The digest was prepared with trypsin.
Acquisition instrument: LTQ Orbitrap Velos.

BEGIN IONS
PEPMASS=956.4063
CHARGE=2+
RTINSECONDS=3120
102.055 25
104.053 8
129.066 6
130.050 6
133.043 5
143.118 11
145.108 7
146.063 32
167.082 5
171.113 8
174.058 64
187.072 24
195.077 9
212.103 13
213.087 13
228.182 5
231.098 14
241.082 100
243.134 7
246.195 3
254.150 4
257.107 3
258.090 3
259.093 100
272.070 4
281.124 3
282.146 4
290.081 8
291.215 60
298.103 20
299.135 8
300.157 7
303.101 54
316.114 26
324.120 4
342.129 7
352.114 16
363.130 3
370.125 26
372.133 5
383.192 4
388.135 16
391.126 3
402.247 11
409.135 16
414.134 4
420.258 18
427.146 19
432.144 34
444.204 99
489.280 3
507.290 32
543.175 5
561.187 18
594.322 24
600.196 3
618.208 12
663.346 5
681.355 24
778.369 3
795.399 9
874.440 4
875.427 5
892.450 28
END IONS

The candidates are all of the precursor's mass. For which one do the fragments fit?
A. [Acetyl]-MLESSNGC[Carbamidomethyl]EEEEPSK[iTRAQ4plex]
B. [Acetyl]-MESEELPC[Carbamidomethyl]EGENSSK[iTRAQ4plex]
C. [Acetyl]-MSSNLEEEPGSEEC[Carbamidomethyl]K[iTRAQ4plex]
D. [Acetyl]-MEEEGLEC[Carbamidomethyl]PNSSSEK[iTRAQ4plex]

Best fit: D
Looking at matched b and y ions, we get 2 for A, 3 for B, 2 for C and 12 for D.

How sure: 99%
What each peak is:
291.22 y1
420.26 y2
507.29 y3
594.32 y4
681.36 y5
795.40 y6
892.45 y7
174.06 b1
303.10 b2
432.14 b3
561.19 b4
618.21 b5
402.25 y2-H2O
489.28 y3-H2O
663.35 y5-H2O
778.37 y6-NH3
874.44 y7-H2O
875.43 y7-NH3
414.13 b3-H2O
543.18 b4-H2O
600.20 b5-H2O
146.06 a1
143.12 internal GL-CO
171.11 internal GL
187.07 internal EG
212.10 internal PN
231.10 internal EE-CO
241.08 internal EE-H2O
243.13 internal LE
258.09 internal C[Carbamidomethyl]P
259.09 internal EE
272.07 internal EC[Carbamidomethyl]-H2O
281.12 internal PNS-H2O
282.15 internal EGL-H2O
290.08 internal EC[Carbamidomethyl]
298.10 internal EEG-H2O
299.14 internal PNS
300.16 internal EGL
316.11 internal EEG
370.13 internal EEE-H2O
372.13 internal C[Carbamidomethyl]PN
388.14 internal EEE
102.06 imm E
104.05 imm M
133.04 imm C(cam)
145.11 whole tag